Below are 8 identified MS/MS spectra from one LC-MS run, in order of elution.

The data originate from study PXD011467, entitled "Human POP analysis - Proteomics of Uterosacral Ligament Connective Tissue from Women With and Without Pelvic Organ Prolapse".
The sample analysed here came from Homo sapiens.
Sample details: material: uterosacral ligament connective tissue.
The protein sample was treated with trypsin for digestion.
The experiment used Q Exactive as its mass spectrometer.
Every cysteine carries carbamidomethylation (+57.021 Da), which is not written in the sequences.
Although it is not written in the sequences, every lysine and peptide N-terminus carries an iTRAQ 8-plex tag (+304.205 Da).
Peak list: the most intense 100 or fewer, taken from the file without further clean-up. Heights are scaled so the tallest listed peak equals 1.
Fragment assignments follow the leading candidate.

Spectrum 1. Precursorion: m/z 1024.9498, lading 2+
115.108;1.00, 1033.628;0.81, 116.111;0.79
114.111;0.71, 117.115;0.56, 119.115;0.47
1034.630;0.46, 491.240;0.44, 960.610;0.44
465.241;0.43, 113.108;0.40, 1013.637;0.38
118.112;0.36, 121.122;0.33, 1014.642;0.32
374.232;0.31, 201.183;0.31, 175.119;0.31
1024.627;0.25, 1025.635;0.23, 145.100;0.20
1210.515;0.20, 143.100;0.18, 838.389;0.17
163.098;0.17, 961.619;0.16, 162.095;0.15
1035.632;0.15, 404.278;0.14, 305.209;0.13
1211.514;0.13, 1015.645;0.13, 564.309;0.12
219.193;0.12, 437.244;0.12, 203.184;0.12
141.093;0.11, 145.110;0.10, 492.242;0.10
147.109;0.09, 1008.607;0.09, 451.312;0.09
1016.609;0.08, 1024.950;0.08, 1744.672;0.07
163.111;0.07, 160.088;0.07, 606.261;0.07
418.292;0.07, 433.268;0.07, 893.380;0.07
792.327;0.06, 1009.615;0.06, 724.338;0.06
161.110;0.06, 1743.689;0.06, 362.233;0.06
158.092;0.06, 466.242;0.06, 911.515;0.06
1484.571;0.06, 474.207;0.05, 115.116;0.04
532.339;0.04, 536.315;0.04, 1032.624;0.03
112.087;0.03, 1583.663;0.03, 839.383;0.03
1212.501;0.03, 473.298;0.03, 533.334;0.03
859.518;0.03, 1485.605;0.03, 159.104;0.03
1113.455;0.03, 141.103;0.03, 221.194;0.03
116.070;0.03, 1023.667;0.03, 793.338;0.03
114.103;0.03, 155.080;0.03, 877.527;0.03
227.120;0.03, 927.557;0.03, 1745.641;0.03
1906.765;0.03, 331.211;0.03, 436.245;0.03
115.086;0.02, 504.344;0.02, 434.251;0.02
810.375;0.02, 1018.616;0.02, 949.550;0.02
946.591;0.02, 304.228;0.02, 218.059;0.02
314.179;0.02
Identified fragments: [(112.09, "imm R-NH3"), (113.11, "reporter"), (114.10, "reporter"), (114.11, "reporter"), (115.11, "reporter"), (115.12, "reporter"), (116.11, "reporter"), (117.12, "reporter"), (118.11, "reporter"), (119.12, "reporter"), (121.12, "reporter"), (158.09, "y_1-NH3+"), (175.12, "y_1+"), (314.18, "y_3-NH3+"), (331.21, "y_3+"), (437.24, "a_1+"), (465.24, "b_1+"), (466.24, "b_1+ isotope"), (474.21, "y_4-NH3+"), (491.24, "y_4+"), (492.24, "y_4+ isotope"), (536.32, "a_2+"), (564.31, "b_2+"), (606.26, "y_5+"), (724.34, "b_3+"), (792.33, "y_7+"), (793.34, "y_7+ isotope"), (838.39, "b_4+"), (893.38, "y_8+"), (1113.46, "y_10+"), (1210.52, "y_11+"), (1211.51, "y_11+ isotope"), (1484.57, "y_13+"), (1583.66, "y_14+")]
Rank 1: CVCNPGYTGEDCGVR selected as M+1 (confident)
Intensity explained: 50%

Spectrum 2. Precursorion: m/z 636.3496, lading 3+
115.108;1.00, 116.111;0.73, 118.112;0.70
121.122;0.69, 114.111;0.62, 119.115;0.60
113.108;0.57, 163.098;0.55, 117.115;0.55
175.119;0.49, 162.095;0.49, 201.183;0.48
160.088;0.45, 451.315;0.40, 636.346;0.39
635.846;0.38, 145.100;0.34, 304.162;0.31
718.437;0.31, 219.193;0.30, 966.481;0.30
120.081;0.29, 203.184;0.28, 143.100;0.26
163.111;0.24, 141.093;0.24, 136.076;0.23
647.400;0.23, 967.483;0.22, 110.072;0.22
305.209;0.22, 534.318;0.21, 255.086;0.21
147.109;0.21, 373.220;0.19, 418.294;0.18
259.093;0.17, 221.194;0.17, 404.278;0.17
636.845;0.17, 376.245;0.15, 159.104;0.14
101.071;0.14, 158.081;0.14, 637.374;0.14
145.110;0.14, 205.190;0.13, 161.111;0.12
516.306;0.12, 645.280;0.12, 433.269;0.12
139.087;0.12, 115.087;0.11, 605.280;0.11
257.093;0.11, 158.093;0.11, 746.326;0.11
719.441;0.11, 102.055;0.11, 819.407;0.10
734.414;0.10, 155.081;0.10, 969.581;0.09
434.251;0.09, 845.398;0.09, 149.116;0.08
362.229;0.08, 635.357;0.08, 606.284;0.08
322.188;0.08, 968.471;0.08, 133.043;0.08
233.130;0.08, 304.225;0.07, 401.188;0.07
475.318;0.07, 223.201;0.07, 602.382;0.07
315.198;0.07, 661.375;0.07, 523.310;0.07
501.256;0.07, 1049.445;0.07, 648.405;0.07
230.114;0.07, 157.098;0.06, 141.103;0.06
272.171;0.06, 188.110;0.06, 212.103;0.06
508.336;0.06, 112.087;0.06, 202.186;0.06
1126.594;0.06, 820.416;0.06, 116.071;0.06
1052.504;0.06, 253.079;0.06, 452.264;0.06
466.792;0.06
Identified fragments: [(101.07, "imm Q"), (102.06, "imm E"), (112.09, "imm R-NH3"), (113.11, "reporter"), (114.11, "reporter"), (115.11, "reporter"), (116.11, "reporter"), (117.12, "reporter"), (118.11, "reporter"), (119.12, "reporter"), (121.12, "reporter"), (158.09, "y_1-NH3+"), (175.12, "y_1+"), (304.16, "y_2+"), (305.21, "whole tag"), (362.23, "b_1+"), (433.27, "b_2+"), (516.31, "b_3-H2O+"), (534.32, "b_3+"), (645.28, "y_5+"), (647.40, "b_4+"), (648.41, "b_4+ isotope"), (718.44, "b_5+"), (719.44, "b_5+ isotope"), (746.33, "y_6+"), (845.40, "y_7+")]
Rank 1: GATLALTQVTPQ(+0.98)DER selected as M+2 (fairly confident)
Intensity explained: 42%

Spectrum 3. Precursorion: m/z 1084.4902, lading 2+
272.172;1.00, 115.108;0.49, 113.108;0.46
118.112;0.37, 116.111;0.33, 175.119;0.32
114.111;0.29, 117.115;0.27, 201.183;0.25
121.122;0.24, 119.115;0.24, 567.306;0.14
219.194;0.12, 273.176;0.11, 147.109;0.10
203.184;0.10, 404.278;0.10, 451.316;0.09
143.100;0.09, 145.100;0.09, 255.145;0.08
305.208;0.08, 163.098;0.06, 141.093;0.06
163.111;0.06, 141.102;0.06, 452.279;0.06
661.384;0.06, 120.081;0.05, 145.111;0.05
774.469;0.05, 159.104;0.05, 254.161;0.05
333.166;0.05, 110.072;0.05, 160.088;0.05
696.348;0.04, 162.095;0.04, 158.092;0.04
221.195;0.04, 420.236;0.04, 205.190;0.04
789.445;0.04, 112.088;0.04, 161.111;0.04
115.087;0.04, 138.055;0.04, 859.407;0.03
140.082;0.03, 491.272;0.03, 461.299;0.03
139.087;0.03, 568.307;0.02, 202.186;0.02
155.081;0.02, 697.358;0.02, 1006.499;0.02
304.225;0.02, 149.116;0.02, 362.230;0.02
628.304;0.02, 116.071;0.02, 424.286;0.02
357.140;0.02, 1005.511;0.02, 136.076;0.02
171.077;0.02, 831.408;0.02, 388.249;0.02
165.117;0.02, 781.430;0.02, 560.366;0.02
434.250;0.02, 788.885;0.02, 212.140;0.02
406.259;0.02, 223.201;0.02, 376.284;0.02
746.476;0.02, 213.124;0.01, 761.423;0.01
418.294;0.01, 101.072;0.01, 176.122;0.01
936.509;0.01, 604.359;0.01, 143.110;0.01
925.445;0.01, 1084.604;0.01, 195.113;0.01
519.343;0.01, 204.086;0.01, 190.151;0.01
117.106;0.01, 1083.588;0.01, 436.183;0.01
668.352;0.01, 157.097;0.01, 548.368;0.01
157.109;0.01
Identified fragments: [(101.07, "imm Q"), (112.09, "imm R-NH3"), (113.11, "reporter"), (114.11, "reporter"), (115.11, "reporter"), (116.11, "reporter"), (117.11, "reporter"), (117.12, "reporter"), (118.11, "reporter"), (119.12, "reporter"), (121.12, "reporter"), (136.08, "imm Y"), (155.08, "PG internal"), (157.11, "y_1-H2O+"), (158.09, "y_1-NH3+"), (175.12, "y_1+"), (176.12, "y_1+ isotope"), (254.16, "y_2-H2O+"), (255.15, "y_2-NH3+"), (272.17, "y_2+"), (273.18, "y_2+ isotope"), (357.14, "PGSD internal"), (424.29, "a_1+"), (452.28, "b_1+"), (567.31, "b_2+"), (568.31, "b_2+ isotope"), (628.30, "y_6+"), (668.35, "a_3+"), (696.35, "b_3+"), (859.41, "b_4+")]
Rank 1: FDEYFSQSCAPGSDPR selected as M+1 (confident)
Intensity explained: 64%

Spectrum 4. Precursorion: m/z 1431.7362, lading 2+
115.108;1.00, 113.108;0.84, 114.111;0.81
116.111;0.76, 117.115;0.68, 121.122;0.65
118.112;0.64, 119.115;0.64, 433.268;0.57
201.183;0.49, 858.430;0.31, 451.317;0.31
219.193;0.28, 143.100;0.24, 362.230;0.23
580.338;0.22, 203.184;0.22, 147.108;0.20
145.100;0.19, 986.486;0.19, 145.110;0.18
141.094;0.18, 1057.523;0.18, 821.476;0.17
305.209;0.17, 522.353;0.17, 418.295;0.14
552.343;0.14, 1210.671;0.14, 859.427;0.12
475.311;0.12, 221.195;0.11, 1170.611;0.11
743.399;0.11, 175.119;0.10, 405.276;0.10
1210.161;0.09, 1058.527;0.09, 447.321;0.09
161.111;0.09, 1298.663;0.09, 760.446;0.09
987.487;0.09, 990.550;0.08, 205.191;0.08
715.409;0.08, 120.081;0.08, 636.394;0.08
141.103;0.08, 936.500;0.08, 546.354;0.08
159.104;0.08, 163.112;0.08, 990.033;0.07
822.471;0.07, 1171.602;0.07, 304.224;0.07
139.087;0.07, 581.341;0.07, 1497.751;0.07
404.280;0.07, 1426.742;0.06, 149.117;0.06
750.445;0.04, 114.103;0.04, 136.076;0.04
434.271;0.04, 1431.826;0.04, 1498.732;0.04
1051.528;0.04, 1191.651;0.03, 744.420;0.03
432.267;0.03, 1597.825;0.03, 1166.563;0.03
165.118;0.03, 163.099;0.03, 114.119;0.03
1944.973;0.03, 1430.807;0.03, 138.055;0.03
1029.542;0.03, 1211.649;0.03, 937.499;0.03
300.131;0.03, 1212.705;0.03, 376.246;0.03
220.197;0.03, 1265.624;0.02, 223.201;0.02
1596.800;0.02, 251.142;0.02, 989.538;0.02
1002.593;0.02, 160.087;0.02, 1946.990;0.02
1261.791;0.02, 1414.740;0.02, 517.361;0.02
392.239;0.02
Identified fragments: [(113.11, "reporter"), (114.10, "reporter"), (114.11, "reporter"), (114.12, "reporter"), (115.11, "reporter"), (116.11, "reporter"), (117.12, "reporter"), (118.11, "reporter"), (119.12, "reporter"), (121.12, "reporter"), (136.08, "imm Y"), (300.13, "ANN internal"), (305.21, "whole tag"), (405.28, "a_1+"), (433.27, "b_1+"), (434.27, "b_1+ isotope"), (451.32, "y_1+"), (522.35, "y_2+"), (552.34, "a_2+"), (580.34, "b_2+"), (581.34, "b_2+ isotope"), (636.39, "y_3+"), (715.41, "a_3+"), (743.40, "b_3+"), (750.45, "y_4+"), (821.48, "y_5+"), (858.43, "b_4+"), (859.43, "b_4+ isotope"), (936.50, "y_6+"), (937.50, "y_6+ isotope"), (986.49, "b_5+"), (987.49, "b_5+ isotope"), (1051.53, "y_7+"), (1057.52, "b_6+"), (1058.53, "b_6+ isotope"), (1166.56, "y_8+"), (1170.61, "b_7+"), (1265.62, "y_9+"), (1298.66, "b_8+"), (1426.74, "b_9+"), (1497.75, "b_10+")]
Rank 1: QFYDQALQQAVVDDDANNAK selected as M+1 (confident)
Intensity explained: 67%

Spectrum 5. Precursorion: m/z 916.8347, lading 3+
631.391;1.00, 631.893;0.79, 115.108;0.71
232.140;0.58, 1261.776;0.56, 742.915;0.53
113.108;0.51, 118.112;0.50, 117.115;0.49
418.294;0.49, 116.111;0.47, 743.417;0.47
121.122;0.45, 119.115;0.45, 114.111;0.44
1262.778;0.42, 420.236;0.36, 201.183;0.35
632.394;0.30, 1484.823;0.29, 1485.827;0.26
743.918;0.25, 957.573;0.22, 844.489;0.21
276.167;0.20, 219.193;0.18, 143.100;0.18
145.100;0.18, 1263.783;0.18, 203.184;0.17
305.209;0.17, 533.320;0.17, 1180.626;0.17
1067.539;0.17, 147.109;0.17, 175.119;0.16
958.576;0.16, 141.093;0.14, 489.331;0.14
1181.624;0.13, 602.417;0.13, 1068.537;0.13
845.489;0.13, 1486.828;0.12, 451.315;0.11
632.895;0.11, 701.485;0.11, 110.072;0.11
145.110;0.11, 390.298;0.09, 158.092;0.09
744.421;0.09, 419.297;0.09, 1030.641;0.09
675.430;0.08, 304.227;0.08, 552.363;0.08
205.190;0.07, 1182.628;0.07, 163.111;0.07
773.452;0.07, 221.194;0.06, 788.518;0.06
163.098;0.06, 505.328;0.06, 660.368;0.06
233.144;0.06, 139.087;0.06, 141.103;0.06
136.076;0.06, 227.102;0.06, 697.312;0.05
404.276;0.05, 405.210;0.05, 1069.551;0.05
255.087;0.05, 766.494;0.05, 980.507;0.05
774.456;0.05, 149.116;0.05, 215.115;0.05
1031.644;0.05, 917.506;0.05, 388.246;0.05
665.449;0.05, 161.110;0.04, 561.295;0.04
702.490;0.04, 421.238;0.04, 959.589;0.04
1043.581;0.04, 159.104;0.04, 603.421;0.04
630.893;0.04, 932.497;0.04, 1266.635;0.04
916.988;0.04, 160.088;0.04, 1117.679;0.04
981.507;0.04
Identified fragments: [(110.07, "imm H"), (113.11, "reporter"), (114.11, "reporter"), (115.11, "reporter"), (116.11, "reporter"), (117.12, "reporter"), (118.11, "reporter"), (119.12, "reporter"), (121.12, "reporter"), (305.21, "whole tag"), (420.24, "b_1+"), (421.24, "b_1+ isotope"), (451.32, "y_1+"), (505.33, "a_2+"), (533.32, "b_2+"), (552.36, "y_2+"), (665.45, "y_3+"), (766.49, "y_4+"), (932.50, "b_6+"), (1117.68, "y_7+")]
Rank 1: DIPTNSPELEETLTHTITK selected as M+1 (fairly confident)
Intensity explained: 30%

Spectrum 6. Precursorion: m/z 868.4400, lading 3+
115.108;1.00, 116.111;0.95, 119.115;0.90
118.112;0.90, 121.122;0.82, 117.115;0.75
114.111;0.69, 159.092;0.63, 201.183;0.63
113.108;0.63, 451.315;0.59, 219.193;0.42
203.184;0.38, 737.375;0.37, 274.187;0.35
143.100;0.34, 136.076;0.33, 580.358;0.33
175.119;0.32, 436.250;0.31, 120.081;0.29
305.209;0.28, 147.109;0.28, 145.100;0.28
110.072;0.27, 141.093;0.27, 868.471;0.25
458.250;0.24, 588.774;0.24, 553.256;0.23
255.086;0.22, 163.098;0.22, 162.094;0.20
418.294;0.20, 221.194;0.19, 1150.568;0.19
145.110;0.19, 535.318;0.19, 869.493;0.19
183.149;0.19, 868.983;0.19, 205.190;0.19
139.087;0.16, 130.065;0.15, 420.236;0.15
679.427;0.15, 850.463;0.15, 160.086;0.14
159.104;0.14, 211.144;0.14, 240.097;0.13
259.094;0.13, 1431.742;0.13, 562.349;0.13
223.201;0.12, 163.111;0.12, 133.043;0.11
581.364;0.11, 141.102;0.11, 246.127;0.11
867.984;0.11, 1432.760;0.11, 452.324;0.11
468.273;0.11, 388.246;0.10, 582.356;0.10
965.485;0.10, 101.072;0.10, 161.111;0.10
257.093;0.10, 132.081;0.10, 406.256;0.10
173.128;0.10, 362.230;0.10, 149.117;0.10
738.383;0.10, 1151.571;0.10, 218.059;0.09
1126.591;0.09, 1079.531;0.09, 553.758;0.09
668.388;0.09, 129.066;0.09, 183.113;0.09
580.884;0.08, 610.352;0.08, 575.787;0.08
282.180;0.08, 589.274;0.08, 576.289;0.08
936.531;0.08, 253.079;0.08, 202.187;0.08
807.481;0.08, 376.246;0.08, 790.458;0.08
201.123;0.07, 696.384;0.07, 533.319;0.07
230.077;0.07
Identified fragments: [(101.07, "imm Q"), (113.11, "reporter"), (114.11, "reporter"), (115.11, "reporter"), (116.11, "reporter"), (117.12, "reporter"), (118.11, "reporter"), (119.12, "reporter"), (121.12, "reporter"), (133.04, "imm C(cam)"), (159.09, "imm W"), (305.21, "whole tag"), (436.25, "b_1+"), (451.32, "y_1+"), (535.32, "b_2+"), (562.35, "y_2-H2O+"), (580.36, "y_2+"), (581.36, "y_2+ isotope"), (679.43, "y_3+"), (737.38, "b_4+"), (738.38, "b_4+ isotope"), (790.46, "y_4-NH3+"), (807.48, "y_4+"), (850.46, "b_5+"), (936.53, "y_5+"), (965.49, "b_6+"), (1079.53, "b_7+"), (1150.57, "b_8+"), (1151.57, "b_8+ isotope")]
Rank 1: MVSDIN(+0.98)NAWGCLEQVEK selected as M+1 (fairly confident)
Intensity explained: 48%

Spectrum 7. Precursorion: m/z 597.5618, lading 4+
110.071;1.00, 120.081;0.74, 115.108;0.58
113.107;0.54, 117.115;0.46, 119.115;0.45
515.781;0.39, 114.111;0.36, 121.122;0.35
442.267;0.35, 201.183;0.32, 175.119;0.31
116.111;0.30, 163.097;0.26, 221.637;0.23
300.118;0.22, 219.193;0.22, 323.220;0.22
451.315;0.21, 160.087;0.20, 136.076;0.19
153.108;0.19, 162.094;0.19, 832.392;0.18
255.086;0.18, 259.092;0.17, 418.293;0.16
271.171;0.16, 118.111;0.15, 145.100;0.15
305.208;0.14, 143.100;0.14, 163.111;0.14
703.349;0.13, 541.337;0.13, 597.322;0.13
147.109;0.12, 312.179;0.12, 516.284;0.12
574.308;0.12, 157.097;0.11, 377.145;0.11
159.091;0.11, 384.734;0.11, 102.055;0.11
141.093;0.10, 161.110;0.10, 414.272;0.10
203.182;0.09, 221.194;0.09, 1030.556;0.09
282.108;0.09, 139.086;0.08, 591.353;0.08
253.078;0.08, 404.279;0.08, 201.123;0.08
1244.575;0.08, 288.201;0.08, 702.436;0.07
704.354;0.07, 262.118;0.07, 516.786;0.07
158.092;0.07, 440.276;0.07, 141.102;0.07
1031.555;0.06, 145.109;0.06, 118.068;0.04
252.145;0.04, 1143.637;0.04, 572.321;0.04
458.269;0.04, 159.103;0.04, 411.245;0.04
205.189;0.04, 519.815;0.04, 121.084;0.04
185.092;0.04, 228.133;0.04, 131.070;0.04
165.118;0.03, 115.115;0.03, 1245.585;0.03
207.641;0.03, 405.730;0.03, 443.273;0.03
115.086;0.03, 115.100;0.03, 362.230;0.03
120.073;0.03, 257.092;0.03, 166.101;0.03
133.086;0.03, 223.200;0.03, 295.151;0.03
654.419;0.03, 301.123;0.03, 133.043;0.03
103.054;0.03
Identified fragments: [(102.06, "imm E"), (110.07, "imm H"), (113.11, "reporter"), (114.11, "reporter"), (115.11, "reporter"), (115.12, "reporter"), (116.11, "reporter"), (117.12, "reporter"), (118.11, "reporter"), (119.12, "reporter"), (121.12, "reporter"), (136.08, "imm Y"), (157.10, "PS-CO internal"), (158.09, "y_1-NH3+"), (175.12, "y_1+"), (185.09, "PS internal"), (221.64, "b_1++"), (228.13, "IN internal"), (259.09, "EE internal"), (262.12, "NF internal"), (271.17, "b_2++"), (282.11, "PSD-H2O internal"), (295.15, "y_2-NH3+"), (300.12, "PSD internal"), (301.12, "PSD internal isotope"), (305.21, "whole tag"), (312.18, "y_2+"), (377.15, "NFD internal"), (384.73, "b_4++"), (411.25, "y_3+"), (414.27, "a_1+"), (442.27, "b_1+"), (443.27, "b_1+ isotope"), (458.27, "b_5++"), (515.78, "b_6++"), (516.28, "b_6++ isotope"), (516.79, "b_6++ 2nd isotope"), (541.34, "b_2+"), (572.32, "b_7++"), (574.31, "y_4+"), (654.42, "b_3+"), (703.35, "y_5+"), (704.35, "y_5+ isotope"), (832.39, "y_6+"), (1030.56, "b_6+"), (1031.56, "b_6+ isotope"), (1143.64, "b_7+"), (1244.58, "y_10+"), (1245.59, "y_10+ isotope")]
Rank 1: HVINFDLPSDIEEYVHR (confident)
Error: -1.8 ppm; Intensity explained: 61%

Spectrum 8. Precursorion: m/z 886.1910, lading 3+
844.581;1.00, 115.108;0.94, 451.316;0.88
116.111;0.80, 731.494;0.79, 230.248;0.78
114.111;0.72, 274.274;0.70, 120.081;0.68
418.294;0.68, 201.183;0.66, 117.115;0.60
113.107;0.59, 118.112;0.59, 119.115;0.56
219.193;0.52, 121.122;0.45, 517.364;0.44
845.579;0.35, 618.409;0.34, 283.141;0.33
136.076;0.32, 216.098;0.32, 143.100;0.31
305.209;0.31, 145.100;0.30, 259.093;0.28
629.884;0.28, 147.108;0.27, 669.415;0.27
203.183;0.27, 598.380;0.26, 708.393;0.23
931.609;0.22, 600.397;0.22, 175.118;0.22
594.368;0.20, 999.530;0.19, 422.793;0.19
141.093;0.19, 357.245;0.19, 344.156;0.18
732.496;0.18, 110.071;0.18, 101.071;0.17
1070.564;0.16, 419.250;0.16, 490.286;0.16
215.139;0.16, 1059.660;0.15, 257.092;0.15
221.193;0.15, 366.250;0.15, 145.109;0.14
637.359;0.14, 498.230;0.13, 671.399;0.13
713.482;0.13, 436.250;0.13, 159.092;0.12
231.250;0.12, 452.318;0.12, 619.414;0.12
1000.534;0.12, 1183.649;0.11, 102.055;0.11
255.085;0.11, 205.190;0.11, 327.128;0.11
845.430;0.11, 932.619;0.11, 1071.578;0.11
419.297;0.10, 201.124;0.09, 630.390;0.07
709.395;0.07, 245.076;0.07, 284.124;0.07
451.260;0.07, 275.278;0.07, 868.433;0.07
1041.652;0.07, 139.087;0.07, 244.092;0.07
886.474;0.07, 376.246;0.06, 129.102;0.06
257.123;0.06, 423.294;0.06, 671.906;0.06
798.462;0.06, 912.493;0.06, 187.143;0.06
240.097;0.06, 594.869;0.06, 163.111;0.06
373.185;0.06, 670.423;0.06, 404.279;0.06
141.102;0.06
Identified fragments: [(101.07, "imm Q"), (102.06, "imm E"), (113.11, "reporter"), (114.11, "reporter"), (115.11, "reporter"), (116.11, "reporter"), (117.12, "reporter"), (118.11, "reporter"), (119.12, "reporter"), (121.12, "reporter"), (305.21, "whole tag"), (344.16, "SQQ internal"), (418.29, "b_1+"), (419.30, "b_1+ isotope"), (451.32, "y_1+"), (452.32, "y_1+ isotope"), (517.36, "b_2+"), (598.38, "y_2+"), (600.40, "b_3-H2O+"), (618.41, "b_3+"), (619.41, "b_3+ isotope"), (669.42, "y_3+"), (670.42, "y_3+ isotope"), (713.48, "b_4-H2O+"), (731.49, "b_4+"), (732.50, "b_4+ isotope"), (798.46, "y_4+"), (844.58, "b_5+"), (845.58, "b_5+ isotope"), (912.49, "y_5+"), (931.61, "b_6+"), (932.62, "b_6+ isotope"), (999.53, "y_6+"), (1000.53, "y_6+ isotope"), (1041.65, "b_7-H2O+"), (1059.66, "b_7+"), (1070.56, "y_7+"), (1183.65, "y_8+")]
Rank 1: LVTLISQQATLLASNEAFK selected as M+1 (confident)
Intensity explained: 54%